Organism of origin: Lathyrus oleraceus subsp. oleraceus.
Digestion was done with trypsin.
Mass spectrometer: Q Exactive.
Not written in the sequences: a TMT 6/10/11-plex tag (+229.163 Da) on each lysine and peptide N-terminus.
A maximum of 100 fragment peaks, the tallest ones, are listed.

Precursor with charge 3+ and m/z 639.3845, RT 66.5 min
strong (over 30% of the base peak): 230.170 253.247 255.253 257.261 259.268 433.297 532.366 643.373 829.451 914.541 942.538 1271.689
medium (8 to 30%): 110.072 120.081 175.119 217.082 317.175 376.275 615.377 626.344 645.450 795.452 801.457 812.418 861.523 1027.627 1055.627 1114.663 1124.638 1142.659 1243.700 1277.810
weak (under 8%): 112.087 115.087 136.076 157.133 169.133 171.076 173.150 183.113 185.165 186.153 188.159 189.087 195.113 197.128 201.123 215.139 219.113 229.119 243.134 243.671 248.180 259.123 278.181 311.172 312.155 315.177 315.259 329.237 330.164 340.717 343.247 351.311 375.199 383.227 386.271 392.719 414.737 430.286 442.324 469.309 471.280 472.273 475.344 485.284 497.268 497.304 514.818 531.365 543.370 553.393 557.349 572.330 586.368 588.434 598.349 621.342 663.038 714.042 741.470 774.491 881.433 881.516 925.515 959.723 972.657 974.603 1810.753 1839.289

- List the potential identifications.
  RQEWLLSELVGK (0.99)

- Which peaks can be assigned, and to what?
  112.09 is imm(R-NH3); 183.11 is internal LS-H2O; 189.09 is internal SE-CO; 201.12 is internal LS; 215.14 is internal EL-CO; 217.08 is internal SE; 230.17 is intact tag; 243.13 is internal EL; 312.16 is internal LSE-H2O; 330.16 is internal LSE; 376.28 is y1; 386.27 is b1; 433.30 is y2; 497.30 is b2-NH3; 532.37 is y3; 615.38 is a3; 626.34 is b3-NH3; 643.37 is b3; 645.45 is y4; 774.49 is y5; 801.46 is a4; 812.42 is b4-NH3; 829.45 is b4; 861.52 is y6; 914.54 is a5; 925.52 is b5-NH3; 942.54 is b5; 974.60 is y7; 1027.63 is a6; 1055.63 is b6; 1114.66 is a7; 1124.64 is b7-H2O; 1142.66 is b7; 1243.70 is a8; 1271.69 is b8

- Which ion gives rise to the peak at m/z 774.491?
  For m/z 774.491, the assignment is y5: the last 5 residues (ELVGK), charge 1+.

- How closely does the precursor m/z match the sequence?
  Since the calculated m/z is 639.3838, the error works out to +1.0 ppm.

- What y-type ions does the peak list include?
  y1, y2, y3, y4, y5, y6 and y7.